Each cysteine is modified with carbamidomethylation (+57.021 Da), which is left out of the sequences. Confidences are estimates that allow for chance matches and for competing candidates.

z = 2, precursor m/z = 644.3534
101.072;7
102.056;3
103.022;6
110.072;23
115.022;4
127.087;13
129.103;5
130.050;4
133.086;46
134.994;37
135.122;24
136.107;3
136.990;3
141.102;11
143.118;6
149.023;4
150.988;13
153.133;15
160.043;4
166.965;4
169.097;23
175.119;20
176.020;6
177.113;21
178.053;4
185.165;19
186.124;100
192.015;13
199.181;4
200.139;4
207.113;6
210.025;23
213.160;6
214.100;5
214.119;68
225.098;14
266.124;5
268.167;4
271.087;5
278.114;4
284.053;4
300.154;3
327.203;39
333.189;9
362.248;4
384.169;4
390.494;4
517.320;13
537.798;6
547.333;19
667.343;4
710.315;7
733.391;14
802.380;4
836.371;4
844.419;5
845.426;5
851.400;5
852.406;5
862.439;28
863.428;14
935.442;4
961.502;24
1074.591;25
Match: NVLVESEHQVK[Label:13C(6)]
Probability: 0.99
Next best: n/a
Chemical formula: C49[13C]6H92N16O19
Monoisotopic mass: 1286.6926 Da
Precursor mass error: -0.3 ppm
Matched intensity: 51%
Cleavages seen: 6 of 10
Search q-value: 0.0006
Protein match: Tyrosine-protein kinase JAK1 (Jak1, P52332)
Location: 1007-1017
Measured neutral mass: 1286.692 Da
Residues whose order the peaks leave open: N1-V2, S6-E7, H8-V10
Fragment annotation:
101.072;7 [immonium Q]
102.056;3 [immonium E]
103.022;6 [unknown]
110.072;23 [immonium H]
115.022;4 [unknown]
127.087;13 [unknown]
129.103;5 [unknown]
130.050;4 [unknown]
133.086;46 [unknown]
134.994;37 [unknown]
135.122;24 [y1-H2O]
136.107;3 [y1-NH3]
136.990;3 [unknown]
141.102;11 [unknown]
143.118;6 [unknown]
149.023;4 [unknown]
150.988;13 [unknown]
153.133;15 [y1]
160.043;4 [unknown]
166.965;4 [unknown]
169.097;23 [unknown]
175.119;20 [unknown]
176.020;6 [unknown]
177.113;21 [unknown]
178.053;4 [unknown]
185.165;19 [internal-VL-CO]
186.124;100 [a2]
192.015;13 [unknown]
199.181;4 [unknown]
200.139;4 [unknown]
207.113;6 [unknown]
210.025;23 [unknown]
213.160;6 [internal-VL]
214.100;5 [unknown]
214.119;68 [b2]
225.098;14 [unknown]
266.124;5 [internal-HQ]
268.167;4 [unknown]
271.087;5 [unknown]
278.114;4 [unknown]
284.053;4 [unknown]
300.154;3 [unknown]
327.203;39 [b3]
333.189;9 [unknown]
362.248;4 [y3-H2O]
384.169;4 [unknown]
390.494;4 [unknown]
517.320;13 [y4]
537.798;6 [y9++]
547.333;19 [unknown]
667.343;4 [unknown]
710.315;7 [unknown]
733.391;14 [y6]
802.380;4 [unknown]
836.371;4 [unknown]
844.419;5 [y7-H2O]
845.426;5 [unknown]
851.400;5 [unknown]
852.406;5 [unknown]
862.439;28 [y7]
863.428;14 [unknown]
935.442;4 [unknown]
961.502;24 [y8]
1074.591;25 [y9]

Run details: Source organism: Mus musculus. The study asks whether TET1 has catalytic activity-independent functions at bivalent genes in mouse embryonic stem cells by mapping its protein interactome. FLAG-tagged TET1 immunoprecipitates were compared with empty-vector immunoprecipitates by SILAC, in two label-swapped biological replicates. The sample: material: embryonic stem cells; silac mix: Tet1 FLAG IP (light) vs empty vector IP (heavy). Enzyme used for proteolysis: trypsin. Recorded with HCD fragmentation (instrument: LTQ Orbitrap Velos).